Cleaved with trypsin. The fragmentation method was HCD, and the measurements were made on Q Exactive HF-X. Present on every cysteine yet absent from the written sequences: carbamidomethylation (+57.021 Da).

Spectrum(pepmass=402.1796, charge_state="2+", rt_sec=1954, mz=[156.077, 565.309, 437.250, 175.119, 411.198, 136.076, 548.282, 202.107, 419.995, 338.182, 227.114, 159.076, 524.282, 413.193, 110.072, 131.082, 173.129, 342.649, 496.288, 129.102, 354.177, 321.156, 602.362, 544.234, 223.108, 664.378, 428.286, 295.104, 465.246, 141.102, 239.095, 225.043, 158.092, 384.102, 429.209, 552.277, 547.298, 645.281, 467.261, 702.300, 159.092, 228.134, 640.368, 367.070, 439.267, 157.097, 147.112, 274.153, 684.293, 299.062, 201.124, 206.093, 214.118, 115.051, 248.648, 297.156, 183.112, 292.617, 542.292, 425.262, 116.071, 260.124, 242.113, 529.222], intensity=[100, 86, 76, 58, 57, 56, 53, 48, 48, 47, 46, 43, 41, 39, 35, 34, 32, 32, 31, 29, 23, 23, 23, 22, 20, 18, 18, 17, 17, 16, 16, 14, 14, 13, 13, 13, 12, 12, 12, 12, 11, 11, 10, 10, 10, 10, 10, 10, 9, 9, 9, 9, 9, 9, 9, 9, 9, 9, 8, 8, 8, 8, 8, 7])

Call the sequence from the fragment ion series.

Neutral precursor mass: 802.345 Da, from m/z 402.1796 at charge 2+.

y ladder as read from the C-terminus, with water plus a proton (19.018) as the base:
y1 156.077: +137.059 = H
y2 227.114: +71.037 = A
y3 413.193: +186.079 = W
y4 544.234: +131.041 = M
y5 645.281: +101.047 = T
y6 702.300: +57.019 = G
Gap between the last y ion and the whole peptide (MH+): 101.05 = T

Starting from a proton (1.007), the b series reads from the N-terminus:
b2 159.076: +158.069 = perhaps A + S, or G + T (order unknown)
b3 260.124: +101.048 = T

With a calculated mass of 802.343 Da, TGTMWAH is the matched peptide.

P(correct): 0.99
Peak identities: {"156.077": "y1", "227.114": "y2", "413.193": "y3", "544.234": "y4", "645.281": "y5", "702.300": "y6", "159.076": "b2", "260.124": "b3", "684.293": "y6-H2O", "342.649": "y6-H2O²⁺", "242.113": "b3-H2O", "131.082": "a2", "110.072": "imm. H", "159.092": "imm. W"}